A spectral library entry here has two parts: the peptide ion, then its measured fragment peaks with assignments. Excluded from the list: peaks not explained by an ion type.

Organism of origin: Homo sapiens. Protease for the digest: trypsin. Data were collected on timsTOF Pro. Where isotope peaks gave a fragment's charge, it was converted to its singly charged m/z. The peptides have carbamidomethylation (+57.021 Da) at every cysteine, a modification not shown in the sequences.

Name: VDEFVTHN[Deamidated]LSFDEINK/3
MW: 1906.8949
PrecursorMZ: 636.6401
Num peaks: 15
344.138 8 b3
392.146 7 DEF internal
463.205 5 b8-H2O++
609.291 10 y10++
618.312 11 y5
630.966 5 prec-NH3+++
838.399 8 y14-H2O++
852.415 22 y7
895.925 7 y15-H2O++
965.497 3 y8
1080.533 9 y9
1417.685 7 y12
1564.761 21 y13
1693.814 45 y14
1808.835 100 y15
Reliability: very strong, 99%